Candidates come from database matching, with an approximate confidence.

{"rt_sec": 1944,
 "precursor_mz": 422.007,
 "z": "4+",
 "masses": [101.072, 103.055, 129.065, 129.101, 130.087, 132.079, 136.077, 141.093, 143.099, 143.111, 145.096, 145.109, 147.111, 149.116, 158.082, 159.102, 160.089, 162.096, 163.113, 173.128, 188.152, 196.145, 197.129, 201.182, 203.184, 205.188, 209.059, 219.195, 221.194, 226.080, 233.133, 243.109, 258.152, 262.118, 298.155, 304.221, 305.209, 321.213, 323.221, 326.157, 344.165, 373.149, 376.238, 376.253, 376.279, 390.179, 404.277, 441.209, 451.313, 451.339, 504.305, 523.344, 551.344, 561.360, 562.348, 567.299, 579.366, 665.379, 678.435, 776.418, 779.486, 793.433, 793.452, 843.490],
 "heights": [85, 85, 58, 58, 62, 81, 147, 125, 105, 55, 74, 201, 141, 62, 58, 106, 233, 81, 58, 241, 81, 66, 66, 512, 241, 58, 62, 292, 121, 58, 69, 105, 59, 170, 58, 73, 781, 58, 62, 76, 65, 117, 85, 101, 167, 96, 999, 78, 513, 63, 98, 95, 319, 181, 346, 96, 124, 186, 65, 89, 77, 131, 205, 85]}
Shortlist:
1. [+304.2054]-VFNQITVQK[+304.2054]	high
Intensity explained: 44%; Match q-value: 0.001; Source protein: Epidermal growth factor receptor kinase substrate 8 (Eps8, Q08509); Measured neutral mass: 1683.999 Da; Stretches of unproven order: none
Identified fragments: 451.313: y1, 579.366: y2, 678.435: y3, 779.486: y4, 404.277: b1, 551.344: b2, 665.379: b3, 793.452: b4, 561.360: y2-H2O, 562.348: y2-NH3, 776.418: b4-NH3, 376.279: a1, 523.344: a2, 101.072: immonium Q, 305.209: whole tag

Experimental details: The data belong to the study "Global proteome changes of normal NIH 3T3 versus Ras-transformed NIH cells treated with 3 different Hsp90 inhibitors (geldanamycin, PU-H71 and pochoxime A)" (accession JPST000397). Origin (species): Mus musculus. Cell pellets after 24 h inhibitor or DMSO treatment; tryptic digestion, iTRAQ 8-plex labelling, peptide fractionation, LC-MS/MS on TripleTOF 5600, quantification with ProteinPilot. Experimental condition: material: cultured fibroblast cells; time: 24 h treatment; medium: DMEM with 10% fetal bovine serum; mixed in run: normal NIH-3T3 and Ras-transformed NIH-3T3 cells treated with vehicle (DMSO), geldanamycin, PU-H71 or pochoxime A. Proteins were cut into peptides with trypsin. Recorded on TripleTOF 5600.